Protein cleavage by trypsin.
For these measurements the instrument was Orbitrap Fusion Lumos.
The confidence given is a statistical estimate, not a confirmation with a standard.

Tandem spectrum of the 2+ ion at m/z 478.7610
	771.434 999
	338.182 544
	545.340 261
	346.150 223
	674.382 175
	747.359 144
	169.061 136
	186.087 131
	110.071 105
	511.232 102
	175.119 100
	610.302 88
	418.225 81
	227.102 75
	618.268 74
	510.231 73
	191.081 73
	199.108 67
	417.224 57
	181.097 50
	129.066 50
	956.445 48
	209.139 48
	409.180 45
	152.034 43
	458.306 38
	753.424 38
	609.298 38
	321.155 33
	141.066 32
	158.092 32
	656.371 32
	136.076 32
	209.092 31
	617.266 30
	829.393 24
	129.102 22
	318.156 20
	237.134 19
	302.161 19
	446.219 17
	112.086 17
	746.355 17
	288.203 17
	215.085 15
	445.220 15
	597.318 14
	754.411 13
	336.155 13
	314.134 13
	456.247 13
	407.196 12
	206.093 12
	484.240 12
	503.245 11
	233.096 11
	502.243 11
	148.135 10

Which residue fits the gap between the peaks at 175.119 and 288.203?
A difference of 113.084 is observed; it matches leucine or isoleucine (L/I), residue mass 113.084.

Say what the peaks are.
175.119 is y1+ +R, 288.203 is y2+ +L, 458.306 is y4+ +GI, 545.340 is y5+ +S, 674.382 is y6+ +E, 771.434 is y7+ +P, 186.087 is b2+ +GQ, 656.371 is y6-H2O+, 753.424 is y7-H2O+, 754.411 is y7-NH3+, 169.061 is b2-NH3+, 158.092 is a2+, 199.108 is int(PE-CO), 209.092 is int(PE-H2O), 227.102 is int(PE), 314.134 is int(PES), 484.240 is int(PESGI), 112.086 is R-NH3 immonium

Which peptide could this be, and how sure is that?
GQPESGILR
Confidence: near certain, 99%
Alternative assignments: none found

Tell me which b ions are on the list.
b2.

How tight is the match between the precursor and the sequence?
The computed m/z is 478.7616; the error is therefore -1.3 ppm.

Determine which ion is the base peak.
m/z 771.434 is identified as y7+, representing the last 7 residues (PESGILR), charge 1+.